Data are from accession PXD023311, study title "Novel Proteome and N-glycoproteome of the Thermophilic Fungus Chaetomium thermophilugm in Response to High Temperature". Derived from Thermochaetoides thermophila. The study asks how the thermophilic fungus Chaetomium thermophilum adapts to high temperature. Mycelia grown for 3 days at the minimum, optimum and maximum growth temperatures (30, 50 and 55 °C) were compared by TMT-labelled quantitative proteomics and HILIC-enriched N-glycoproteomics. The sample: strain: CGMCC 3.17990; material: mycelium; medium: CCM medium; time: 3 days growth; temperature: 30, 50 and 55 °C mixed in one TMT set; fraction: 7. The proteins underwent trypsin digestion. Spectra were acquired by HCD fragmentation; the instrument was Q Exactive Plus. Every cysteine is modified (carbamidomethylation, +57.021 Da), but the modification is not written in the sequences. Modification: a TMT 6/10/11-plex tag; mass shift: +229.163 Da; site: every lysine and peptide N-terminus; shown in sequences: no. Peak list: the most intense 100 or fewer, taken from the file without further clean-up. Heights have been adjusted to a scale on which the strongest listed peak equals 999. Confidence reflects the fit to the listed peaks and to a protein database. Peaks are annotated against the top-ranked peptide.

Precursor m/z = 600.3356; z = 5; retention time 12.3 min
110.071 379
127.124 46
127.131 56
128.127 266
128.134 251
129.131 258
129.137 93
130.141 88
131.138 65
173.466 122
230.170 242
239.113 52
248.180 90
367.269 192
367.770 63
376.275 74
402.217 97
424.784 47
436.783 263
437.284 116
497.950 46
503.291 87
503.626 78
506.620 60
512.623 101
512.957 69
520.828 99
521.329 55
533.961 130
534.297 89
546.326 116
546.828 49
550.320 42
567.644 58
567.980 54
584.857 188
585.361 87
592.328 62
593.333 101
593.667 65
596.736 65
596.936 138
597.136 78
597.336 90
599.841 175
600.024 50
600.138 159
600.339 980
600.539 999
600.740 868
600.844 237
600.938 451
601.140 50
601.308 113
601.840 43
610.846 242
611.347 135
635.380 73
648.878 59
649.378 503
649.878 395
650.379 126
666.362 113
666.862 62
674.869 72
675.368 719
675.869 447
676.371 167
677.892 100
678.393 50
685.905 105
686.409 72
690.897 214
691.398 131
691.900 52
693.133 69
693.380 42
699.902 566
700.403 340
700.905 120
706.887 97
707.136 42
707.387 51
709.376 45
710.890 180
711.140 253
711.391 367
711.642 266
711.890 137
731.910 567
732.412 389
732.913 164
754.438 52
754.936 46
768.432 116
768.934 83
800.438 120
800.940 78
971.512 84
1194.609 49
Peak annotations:
110.07 imm. H
127.12 reporter
127.13 reporter
128.13 reporter
128.13 reporter
129.13 reporter
129.14 reporter
130.14 reporter
131.14 reporter
230.17 whole tag
239.11 internal-TH
367.27 y2²⁺
367.77 y2²⁺ iso1
376.28 y1
402.22 b2
424.78 y3²⁺
436.78 b4²⁺
437.28 b4²⁺ iso1
512.62 b10³⁺
512.96 b10³⁺ iso1
520.83 b6²⁺
521.33 b6²⁺ iso1
533.96 y9³⁺
534.30 y9³⁺ iso1
546.33 y5²⁺
546.83 y5²⁺ iso1
550.32 b11³⁺
567.64 y10³⁺
567.98 y10³⁺ iso1
584.86 b7²⁺
585.36 b7²⁺ iso1
593.33 b12³⁺
593.67 b12³⁺ iso1
596.74 parent-H2O⁵⁺
596.94 parent-NH3⁵⁺
597.14 parent-NH3⁵⁺ iso1
597.34 parent-NH3⁵⁺ iso2
600.34 parent⁵⁺
600.54 parent⁵⁺ iso1
600.74 parent⁵⁺ iso2
600.94 parent⁵⁺ iso3
610.85 y6²⁺
611.35 y6²⁺ iso1
649.38 b8²⁺
649.88 b8²⁺ iso1
650.38 b8²⁺ iso2
666.36 y7-H2O²⁺
666.86 y7-H2O²⁺ iso1
675.37 y7²⁺
675.87 y7²⁺ iso1
676.37 y7²⁺ iso2
690.90 b9-H2O²⁺
691.40 b9-H2O²⁺ iso1
691.90 b9-H2O²⁺ iso2
699.90 b9²⁺
700.40 b9²⁺ iso1
700.91 b9²⁺ iso2
709.38 y14³⁺
731.91 y8²⁺
732.41 y8²⁺ iso1
732.91 y8²⁺ iso2
768.43 b10²⁺
768.93 b10²⁺ iso1
800.44 y9²⁺
800.94 y9²⁺ iso1
Top hit: GDLKPAQETHIEENEDKK
Posterior probability: 99%
Formula: C119[13C]16H221N29[15N]4O42 | Precursor mass error: -5.8 ppm | Share of listed intensity explained: 79% | Bond coverage: 13 of 17 | Source protein: Indoleamine 2,3-dioxygenase-like protein (CTHT_0072620, G0SFY8)